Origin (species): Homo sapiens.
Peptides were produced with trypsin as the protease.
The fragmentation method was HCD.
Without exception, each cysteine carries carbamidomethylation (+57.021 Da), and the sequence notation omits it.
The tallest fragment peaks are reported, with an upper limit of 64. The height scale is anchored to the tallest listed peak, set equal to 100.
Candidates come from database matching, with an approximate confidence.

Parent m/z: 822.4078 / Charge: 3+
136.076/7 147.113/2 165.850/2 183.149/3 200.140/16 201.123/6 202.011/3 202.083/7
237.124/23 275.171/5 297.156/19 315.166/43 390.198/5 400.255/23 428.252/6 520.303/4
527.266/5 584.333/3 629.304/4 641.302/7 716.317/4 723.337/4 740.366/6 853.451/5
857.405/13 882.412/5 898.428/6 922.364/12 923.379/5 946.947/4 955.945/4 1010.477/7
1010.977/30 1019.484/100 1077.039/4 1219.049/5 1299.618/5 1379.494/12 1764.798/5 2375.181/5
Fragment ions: 147.113 is y1+ +K; 275.171 is y2+ +Q; 390.198 is y3+ +D; 641.302 is y5+ +NH; 740.366 is y6+ +V; 853.451 is y7+ +I; 1019.484 is y17++; 201.123 is b2+ +IS; 315.166 is b3+ +N; 428.252 is b4+ +I; 723.337 is y6-NH3+; 1010.477 is y17-H2O++; 1010.977 is y17-NH3++; 297.156 is b3-H2O+; 400.255 is a4+; 202.083 is int SN; 136.076 is Imm-Y
Leading candidate: ISNIPLDSETHNYQIVNHDQK (high)
PTMs: none | Chemical formula: C106H165N31O37 | Precursor error: +1.3 ppm | Protein match: Kelch repeat and BTB domain-containing protein 7 (KBTBD7, Q8WVZ9) | Order not shown by the fragments: I1-S2, P5-Q14, N17-H18